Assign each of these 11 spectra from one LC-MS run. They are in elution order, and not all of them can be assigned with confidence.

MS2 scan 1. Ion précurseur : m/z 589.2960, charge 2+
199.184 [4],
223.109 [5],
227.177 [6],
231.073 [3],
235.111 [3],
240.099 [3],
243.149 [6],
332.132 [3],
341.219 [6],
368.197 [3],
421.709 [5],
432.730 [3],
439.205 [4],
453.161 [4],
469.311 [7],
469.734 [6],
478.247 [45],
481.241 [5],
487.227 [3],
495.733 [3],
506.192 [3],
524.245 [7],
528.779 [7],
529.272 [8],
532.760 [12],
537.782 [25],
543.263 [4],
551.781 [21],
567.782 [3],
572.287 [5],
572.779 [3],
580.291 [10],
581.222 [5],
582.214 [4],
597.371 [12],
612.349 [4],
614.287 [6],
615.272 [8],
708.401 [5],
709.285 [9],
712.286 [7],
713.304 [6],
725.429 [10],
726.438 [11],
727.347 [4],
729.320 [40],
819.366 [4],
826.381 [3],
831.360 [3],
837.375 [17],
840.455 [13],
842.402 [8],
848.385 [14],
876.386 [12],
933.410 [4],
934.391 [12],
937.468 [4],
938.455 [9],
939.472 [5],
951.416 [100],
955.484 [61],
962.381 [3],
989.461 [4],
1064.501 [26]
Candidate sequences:
#1 ILNKQQDDFG: confident
Elemental formula: C51H80N14O18
Precursor error: -0.0 ppm
Matched intensity: 65%
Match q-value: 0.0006
Protein: Serotransferrin (TF, Q29443)
Location: 626-635
Order not fixed by the main ion series: none
Matched peaks: 951.416 -> y8+; 955.484 -> b8+; 478.247 -> b8++; 1064.501 -> y9+; 551.781 -> b9++; 837.375 -> y7+; 840.455 -> b7+; 597.371 -> b5+; 934.391 -> y8-NH3+; 532.760 -> y9++; 725.429 -> b6+; 580.291 -> parent-H2O++; 709.285 -> y6+; 938.455 -> b8-NH3+; 469.311 -> b4+; 524.245 -> y9-NH3++; 227.177 -> b2+; 469.734 -> b8-NH3++; 341.219 -> b3+; 581.222 -> y5+; 223.109 -> y2+; 708.401 -> b6-NH3+; 199.184 -> a2+; 453.161 -> y4+; 937.468 -> b8-H2O+; 819.366 -> y7-H2O+; 933.410 -> y8-H2O+; 543.263 -> b9-NH3++; 506.192 -> internal QDDF

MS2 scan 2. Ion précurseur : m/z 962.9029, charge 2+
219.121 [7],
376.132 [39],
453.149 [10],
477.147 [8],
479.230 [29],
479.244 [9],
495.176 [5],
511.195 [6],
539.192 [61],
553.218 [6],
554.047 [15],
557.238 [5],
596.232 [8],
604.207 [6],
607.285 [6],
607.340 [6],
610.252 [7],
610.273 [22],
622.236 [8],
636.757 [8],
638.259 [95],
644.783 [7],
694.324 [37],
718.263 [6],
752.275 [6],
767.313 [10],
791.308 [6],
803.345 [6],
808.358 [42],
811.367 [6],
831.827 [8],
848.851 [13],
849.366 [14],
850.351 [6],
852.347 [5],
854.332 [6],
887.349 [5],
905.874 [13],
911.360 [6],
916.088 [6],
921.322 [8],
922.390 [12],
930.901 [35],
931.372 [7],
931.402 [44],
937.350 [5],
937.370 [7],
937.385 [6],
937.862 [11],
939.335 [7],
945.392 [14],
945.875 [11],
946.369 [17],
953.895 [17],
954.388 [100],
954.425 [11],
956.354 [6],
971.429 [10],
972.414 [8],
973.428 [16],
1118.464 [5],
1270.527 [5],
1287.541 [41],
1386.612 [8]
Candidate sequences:
#1 NNM[Oxidation]YVNW[Dioxidation]YNSQNMAK: possible
#2 NNM[Dioxidation]YVNWYNSQNM[Oxidation]AK: unlikely
Protein: Olfactomedin 4 (OLFM4, F1MVJ8)
Location: 366-380
Matched peaks, taking the likeliest candidate: 954.388 -> parent-NH3++; 638.259 -> b5+; 539.192 -> b4+; 931.402 -> parent-CH4SO++ M+1; 1287.541 -> y10+; 376.132 -> b3+; 930.901 -> parent-CH4SO++; 953.895 -> parent-H2O++; 905.874 -> y14++; 848.851 -> y13++; 1386.612 -> y11+; 511.195 -> a4+; 1270.527 -> y10-NH3+

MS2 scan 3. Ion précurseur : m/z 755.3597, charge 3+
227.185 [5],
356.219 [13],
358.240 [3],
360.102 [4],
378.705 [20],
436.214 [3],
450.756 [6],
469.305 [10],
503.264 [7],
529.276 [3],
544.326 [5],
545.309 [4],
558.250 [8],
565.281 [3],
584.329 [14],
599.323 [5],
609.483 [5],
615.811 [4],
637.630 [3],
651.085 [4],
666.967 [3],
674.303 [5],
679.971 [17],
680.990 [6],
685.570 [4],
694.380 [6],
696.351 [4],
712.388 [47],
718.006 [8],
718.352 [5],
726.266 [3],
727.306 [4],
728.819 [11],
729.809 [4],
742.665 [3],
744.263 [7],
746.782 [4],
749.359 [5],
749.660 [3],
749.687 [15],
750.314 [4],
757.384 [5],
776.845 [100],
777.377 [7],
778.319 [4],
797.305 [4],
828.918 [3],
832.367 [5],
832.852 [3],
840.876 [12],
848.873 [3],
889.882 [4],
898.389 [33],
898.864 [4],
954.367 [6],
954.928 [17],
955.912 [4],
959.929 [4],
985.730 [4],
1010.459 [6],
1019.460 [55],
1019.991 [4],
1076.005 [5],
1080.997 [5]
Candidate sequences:
#1 LLELDQPPQDDEDPDSPK[Carbamidomethyl]R: likely
Matched peaks: 776.845 -> y13++; 1019.460 -> y17++; 712.388 -> b6+; 898.389 -> y15++; 378.705 -> y6++; 679.971 -> y17+++; 954.928 -> y16++; 749.687 -> parent-NH3+++; 584.329 -> b5+; 356.219 -> b3+; 840.876 -> y14++; 469.305 -> b4+; 558.250 -> y9++; 694.380 -> b6-H2O+; 1010.459 -> y17-H2O++; 749.359 -> parent-H2O+++; 1076.005 -> y18++; 544.326 -> y4+; 832.367 -> y14-NH3++; 360.102 -> internal DDE; 889.882 -> y15-NH3++; 436.214 -> y7++

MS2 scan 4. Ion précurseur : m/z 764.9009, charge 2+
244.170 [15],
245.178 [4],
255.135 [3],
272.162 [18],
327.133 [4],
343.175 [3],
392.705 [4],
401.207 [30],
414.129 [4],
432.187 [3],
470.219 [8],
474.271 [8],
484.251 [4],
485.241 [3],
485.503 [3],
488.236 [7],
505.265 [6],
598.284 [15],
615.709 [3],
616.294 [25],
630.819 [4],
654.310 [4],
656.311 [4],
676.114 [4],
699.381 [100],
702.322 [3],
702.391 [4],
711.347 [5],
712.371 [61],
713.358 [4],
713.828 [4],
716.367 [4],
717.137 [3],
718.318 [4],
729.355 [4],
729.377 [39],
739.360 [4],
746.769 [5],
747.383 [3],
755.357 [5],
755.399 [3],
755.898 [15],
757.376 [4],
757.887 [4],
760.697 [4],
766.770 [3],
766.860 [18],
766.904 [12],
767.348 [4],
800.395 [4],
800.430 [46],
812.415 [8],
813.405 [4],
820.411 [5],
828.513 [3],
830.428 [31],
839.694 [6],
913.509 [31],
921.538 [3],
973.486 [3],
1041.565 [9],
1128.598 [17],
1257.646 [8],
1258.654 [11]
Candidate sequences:
#1 [Carbamidomethyl]-TLESQLTPQAVER: likely
Matched peaks: 699.381 -> y6+; 800.430 -> y7+; 729.377 -> b6+; 830.428 -> b7+; 913.509 -> y8+; 401.207 -> b3+; 616.294 -> b5+; 272.162 -> b2+; 1128.598 -> y10+; 755.898 -> parent-H2O++; 244.170 -> a2+; 598.284 -> b5-H2O+; 1258.654 -> y11+ M+1; 1041.565 -> y9+; 812.415 -> b7-H2O+; 470.219 -> b4-H2O+; 1257.646 -> y11+; 474.271 -> y4+; 488.236 -> b4+; 813.405 -> b7-NH3+

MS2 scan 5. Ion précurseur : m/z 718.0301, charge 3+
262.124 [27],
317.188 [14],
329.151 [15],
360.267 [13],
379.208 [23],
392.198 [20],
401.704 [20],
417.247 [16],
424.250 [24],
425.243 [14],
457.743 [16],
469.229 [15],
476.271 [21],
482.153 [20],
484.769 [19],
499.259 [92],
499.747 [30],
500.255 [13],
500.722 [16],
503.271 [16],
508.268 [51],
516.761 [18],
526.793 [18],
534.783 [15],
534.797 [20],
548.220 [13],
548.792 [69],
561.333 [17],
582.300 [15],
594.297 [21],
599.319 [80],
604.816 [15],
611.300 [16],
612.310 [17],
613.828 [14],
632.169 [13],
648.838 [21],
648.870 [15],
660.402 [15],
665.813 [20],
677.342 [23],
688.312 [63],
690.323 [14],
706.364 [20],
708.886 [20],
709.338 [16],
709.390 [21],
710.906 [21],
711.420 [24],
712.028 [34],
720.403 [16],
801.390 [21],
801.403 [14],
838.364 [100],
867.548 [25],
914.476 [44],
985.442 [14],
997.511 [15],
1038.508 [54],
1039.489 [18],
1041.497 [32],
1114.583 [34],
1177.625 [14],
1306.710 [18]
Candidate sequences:
#1 M[Oxidation]RPATDILTVTVEN[Deamidated]SQGFR: likely
#2 MRP[Oxidation]ATDILTVTVEN[Deamidated]SQGFR: unlikely
#3 M[Oxidation]RPATDILTVTVENSQ[Deamidated]GFR: unlikely
Matched peaks, taking the likeliest candidate: 838.364 -> y7+; 499.259 -> b9-H2O++; 599.319 -> b11-H2O++; 548.792 -> b10-H2O++; 688.312 -> b6+; 508.268 -> b9++; 914.476 -> b8+; 712.028 -> parent-H2O+++; 1114.583 -> b10+; 499.747 -> b9-NH3++; 379.208 -> y3+; 594.297 -> y5+; 801.390 -> b7+; 392.198 -> b7-H2O++; 457.743 -> b8++; 611.300 -> y11-NH3++; 709.338 -> y6+; 469.229 -> y8++; 997.511 -> b9-H2O+

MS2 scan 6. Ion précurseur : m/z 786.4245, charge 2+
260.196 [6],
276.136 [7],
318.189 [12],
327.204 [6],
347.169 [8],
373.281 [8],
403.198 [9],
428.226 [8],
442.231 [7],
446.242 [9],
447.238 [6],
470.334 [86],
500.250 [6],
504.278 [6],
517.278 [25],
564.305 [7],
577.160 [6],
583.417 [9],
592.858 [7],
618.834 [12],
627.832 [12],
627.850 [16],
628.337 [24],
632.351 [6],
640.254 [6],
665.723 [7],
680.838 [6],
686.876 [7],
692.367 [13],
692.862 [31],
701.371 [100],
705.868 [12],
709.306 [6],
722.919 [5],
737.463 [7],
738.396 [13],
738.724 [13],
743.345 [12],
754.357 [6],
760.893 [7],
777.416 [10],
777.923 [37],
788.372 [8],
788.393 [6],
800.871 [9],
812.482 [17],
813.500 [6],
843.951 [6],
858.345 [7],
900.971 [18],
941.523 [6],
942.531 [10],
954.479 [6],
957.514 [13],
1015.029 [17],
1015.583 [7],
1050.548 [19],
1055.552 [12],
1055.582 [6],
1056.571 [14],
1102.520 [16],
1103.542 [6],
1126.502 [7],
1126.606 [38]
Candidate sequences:
#1 AVFQANQ[Deamidated]DNLPILK: probable
#2 AVFQAN[Deamidated]QDNLPILK: unlikely
Elemental formula: C71H114N18O22
Precursor error: -0.7 ppm
Matched intensity: 56%
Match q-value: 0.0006
Protein: Sodium/potassium-transporting ATPase subunit alpha-1 (ATP1A1, Q08DA1)
Location: 429-442
Order not fixed by the main ion series: A1-V2, D8-N9, L13-K14
Matched peaks, taking the likeliest candidate: 701.371 -> y12++; 470.334 -> y4+; 1126.606 -> y10+; 777.923 -> parent-NH3++; 692.862 -> y12-NH3++; 517.278 -> b5+; 812.482 -> y7+; 1102.520 -> b10+; 692.367 -> y12-H2O++; 627.832 -> y11++; 743.345 -> b7-NH3+; 618.834 -> y11-H2O++; 777.416 -> parent-H2O++; 446.242 -> b4+; 583.417 -> y5+; 347.169 -> internal FQA; 373.281 -> y3+; 428.226 -> b4-H2O+; 276.136 -> internal FQ; 260.196 -> y2+; 1055.582 -> y9+; 941.523 -> y8+; 500.250 -> b5-NH3+

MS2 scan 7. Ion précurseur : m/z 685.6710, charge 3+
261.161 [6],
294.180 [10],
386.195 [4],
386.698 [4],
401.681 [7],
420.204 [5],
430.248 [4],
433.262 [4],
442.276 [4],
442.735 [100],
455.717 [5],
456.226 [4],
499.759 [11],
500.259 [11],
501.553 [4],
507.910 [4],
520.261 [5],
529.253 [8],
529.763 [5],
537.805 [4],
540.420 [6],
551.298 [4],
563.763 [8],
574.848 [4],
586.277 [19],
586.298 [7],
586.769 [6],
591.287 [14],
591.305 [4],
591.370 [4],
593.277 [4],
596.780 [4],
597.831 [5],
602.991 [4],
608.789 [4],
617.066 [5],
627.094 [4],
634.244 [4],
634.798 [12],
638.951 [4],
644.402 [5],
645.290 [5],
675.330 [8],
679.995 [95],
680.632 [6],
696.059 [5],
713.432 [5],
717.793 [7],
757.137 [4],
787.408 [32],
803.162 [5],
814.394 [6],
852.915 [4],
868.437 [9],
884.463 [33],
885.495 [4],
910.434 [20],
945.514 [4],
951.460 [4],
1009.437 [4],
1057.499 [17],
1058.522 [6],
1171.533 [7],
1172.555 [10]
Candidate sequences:
#1 LPTM[Oxidation]EGPPAFNPPVPFN[Deamidated]GR: likely
Matched peaks: 442.735 -> y8++; 679.995 -> parent-NH3+++; 884.463 -> y8+; 787.408 -> y7+; 910.434 -> b9+; 1057.499 -> b10+; 591.287 -> y5+; 500.259 -> y9++ M+1; 499.759 -> y9++; 294.180 -> b3-H2O+; 1171.533 -> b11+; 645.290 -> b6+; 456.226 -> internal FNPP

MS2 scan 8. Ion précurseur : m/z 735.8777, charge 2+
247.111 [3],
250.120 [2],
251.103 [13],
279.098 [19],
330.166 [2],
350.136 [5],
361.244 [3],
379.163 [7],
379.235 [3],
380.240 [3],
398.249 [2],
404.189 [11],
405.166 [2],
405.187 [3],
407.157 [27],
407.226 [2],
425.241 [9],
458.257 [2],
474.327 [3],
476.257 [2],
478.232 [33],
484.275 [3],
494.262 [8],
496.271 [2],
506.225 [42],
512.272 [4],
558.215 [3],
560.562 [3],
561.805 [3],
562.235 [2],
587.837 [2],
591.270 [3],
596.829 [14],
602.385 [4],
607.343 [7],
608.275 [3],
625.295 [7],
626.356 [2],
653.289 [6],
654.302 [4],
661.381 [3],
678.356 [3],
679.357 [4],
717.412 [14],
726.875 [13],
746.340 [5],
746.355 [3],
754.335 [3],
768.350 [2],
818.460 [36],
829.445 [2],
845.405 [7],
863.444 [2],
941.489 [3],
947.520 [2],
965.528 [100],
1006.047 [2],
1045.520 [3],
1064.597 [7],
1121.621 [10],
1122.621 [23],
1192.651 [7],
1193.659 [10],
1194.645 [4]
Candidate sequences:
#1 N[Deamidated]YAGVFTDAGLTLK: confident
Elemental formula: C67H103N15O22
Precursor error: +0.4 ppm
Matched intensity: 71%
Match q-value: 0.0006
Protein: Complement C3 (C3, Q2UVX4)
Location: 632-645
Order not fixed by the main ion series: A9-G10, T12-K14
Matched peaks: 965.528 -> y9+; 506.225 -> b5+; 818.460 -> y8+; 478.232 -> a5+; 407.157 -> b4+; 279.098 -> b2+; 717.412 -> y7+; 596.829 -> y12++; 251.103 -> a2+; 726.875 -> parent-H2O++; 1193.659 -> y12+ M+1; 1121.621 -> y11+; 1064.597 -> y10+; 625.295 -> a6+; 1192.651 -> y12+; 379.163 -> a4+; 653.289 -> b6+; 350.136 -> b3+; 602.385 -> y6+; 678.356 -> y13++; 361.244 -> y3+; 474.327 -> y4+; 754.335 -> b7+; 947.520 -> y9-H2O+

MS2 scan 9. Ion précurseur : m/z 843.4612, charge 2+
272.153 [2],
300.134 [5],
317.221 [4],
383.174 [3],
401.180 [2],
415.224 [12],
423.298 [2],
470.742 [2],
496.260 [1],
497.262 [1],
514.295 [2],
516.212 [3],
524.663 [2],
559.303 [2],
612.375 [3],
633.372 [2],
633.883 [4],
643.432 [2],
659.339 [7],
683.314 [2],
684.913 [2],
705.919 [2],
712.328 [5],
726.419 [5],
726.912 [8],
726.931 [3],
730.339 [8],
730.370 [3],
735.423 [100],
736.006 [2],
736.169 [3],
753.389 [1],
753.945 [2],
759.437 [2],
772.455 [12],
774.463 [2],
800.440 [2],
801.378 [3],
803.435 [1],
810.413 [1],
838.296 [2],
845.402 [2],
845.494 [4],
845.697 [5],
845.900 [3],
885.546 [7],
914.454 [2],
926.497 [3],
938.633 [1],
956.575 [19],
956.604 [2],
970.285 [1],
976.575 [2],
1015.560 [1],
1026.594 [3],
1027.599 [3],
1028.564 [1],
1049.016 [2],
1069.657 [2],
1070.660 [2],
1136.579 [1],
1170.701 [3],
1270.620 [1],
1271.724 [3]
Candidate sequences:
#1 SEPW[Oxidation]TLALENIVGIK: likely
#2 SEP[Oxidation]WTLALENIVGIK: unlikely
Matched peaks, taking the likeliest candidate: 735.423 -> y13++; 956.575 -> y9+; 772.455 -> y7+; 730.339 -> b6+; 726.912 -> y13-NH3++; 885.546 -> y8+; 726.419 -> y13-H2O++; 300.134 -> internal PW[Oxidation]; 712.328 -> b6-H2O+; 317.221 -> y3+; 516.212 -> b4+; 801.378 -> b7+; 1170.701 -> y11+; 914.454 -> b8+; 401.180 -> internal PW[Oxidation]T; 1069.657 -> y10+; 1270.620 -> b11+

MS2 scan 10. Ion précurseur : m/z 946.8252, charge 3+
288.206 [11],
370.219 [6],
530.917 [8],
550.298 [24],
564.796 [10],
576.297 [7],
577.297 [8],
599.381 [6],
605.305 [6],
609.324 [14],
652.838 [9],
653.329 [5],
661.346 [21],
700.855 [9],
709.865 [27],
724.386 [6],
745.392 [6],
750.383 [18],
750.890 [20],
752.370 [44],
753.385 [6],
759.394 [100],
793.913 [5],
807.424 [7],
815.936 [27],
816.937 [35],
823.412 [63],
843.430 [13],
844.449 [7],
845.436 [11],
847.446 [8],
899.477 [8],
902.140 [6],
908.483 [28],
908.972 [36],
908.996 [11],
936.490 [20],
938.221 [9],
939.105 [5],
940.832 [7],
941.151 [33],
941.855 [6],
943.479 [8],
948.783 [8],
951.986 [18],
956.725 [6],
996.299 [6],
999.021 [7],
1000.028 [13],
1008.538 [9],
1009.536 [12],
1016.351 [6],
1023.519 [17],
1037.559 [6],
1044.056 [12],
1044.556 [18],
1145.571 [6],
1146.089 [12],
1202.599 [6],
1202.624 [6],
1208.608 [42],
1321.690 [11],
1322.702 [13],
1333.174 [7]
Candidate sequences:
#1 KQDATSTITSIASNVIGQSLAW[Oxidation]DFIR: probable
Elemental formula: C124H200N34O42
Precursor error: -0.8 ppm
Matched intensity: 71%
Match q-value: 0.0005
Protein: Aminopeptidase N (ANPEP, P79098)
Location: 855-880
Order not fixed by the main ion series: K1-I8, T9-A12, I25-R26
Matched peaks: 759.394 -> b15++; 823.412 -> y6+; 752.370 -> y5+; 1208.608 -> y10+; 941.151 -> parent-NH3+++; 908.483 -> b18++; 709.865 -> b14++; 815.936 -> b16++; 550.298 -> y4+; 661.346 -> y11++; 936.490 -> y7+; 750.890 -> b15-NH3++; 750.383 -> b15-H2O++; 951.986 -> b19++; 1044.556 -> b21++ M+1; 1023.519 -> y8+; 609.324 -> b12++; 1322.702 -> y11+ M+1; 1000.028 -> b20-NH3++; 1044.056 -> b21++; 845.436 -> b8+; 1321.690 -> y11+; 288.206 -> y2+; 564.796 -> b11-H2O++; 1008.538 -> b20++; 652.838 -> b13++; 700.855 -> b14-H2O++; 899.477 -> b18-H2O++; 943.479 -> b19-NH3++; 844.449 -> b17++; 940.832 -> parent-H2O+++; 576.297 -> y9++; 807.424 -> b16-NH3++; 1202.599 -> b23++

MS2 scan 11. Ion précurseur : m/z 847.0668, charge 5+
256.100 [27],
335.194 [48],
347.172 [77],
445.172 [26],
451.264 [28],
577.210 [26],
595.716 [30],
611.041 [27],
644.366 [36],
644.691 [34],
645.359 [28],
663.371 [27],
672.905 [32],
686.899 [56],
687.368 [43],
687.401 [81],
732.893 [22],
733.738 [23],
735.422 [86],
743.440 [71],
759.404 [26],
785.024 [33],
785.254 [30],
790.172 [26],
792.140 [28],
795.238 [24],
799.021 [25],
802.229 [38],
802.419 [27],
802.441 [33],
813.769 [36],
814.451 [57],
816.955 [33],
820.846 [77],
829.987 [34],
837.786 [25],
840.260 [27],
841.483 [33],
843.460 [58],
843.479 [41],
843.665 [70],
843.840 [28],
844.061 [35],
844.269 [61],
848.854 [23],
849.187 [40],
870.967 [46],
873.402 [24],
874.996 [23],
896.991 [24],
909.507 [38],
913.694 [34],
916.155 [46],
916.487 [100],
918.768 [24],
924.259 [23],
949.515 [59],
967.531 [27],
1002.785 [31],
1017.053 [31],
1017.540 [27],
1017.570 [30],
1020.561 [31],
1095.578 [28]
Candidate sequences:
#1 LLSHSLLVTLASHLPSDFTPAVHASLDKFLAN[Deamidated]VSTVLTSK: possible
Matched peaks: 916.487 -> y26+++ M+1; 735.422 -> y7+; 687.401 -> b13++ M+1; 743.440 -> b14++; 843.665 -> parent-NH3^5; 949.515 -> y9+; 843.460 -> parent-H2O^5; 686.899 -> b13++; 335.194 -> y3+; 916.155 -> y26+++; 644.691 -> b18+++; 1017.053 -> b19++; 1020.561 -> y10+; 451.264 -> b4+; 733.738 -> y21+++

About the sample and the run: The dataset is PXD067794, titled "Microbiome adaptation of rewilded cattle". The biological material was derived from Bos taurus. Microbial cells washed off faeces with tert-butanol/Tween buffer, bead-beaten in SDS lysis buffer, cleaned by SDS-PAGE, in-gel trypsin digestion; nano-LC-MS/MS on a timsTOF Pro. Experimental condition: material: feces; setting: rewilded free-ranging herd, forest and coastal foraging; extract: microbial cell protein, in-gel tryptic digest. The sample was digested using trypsin. MS used: timsTOF Pro.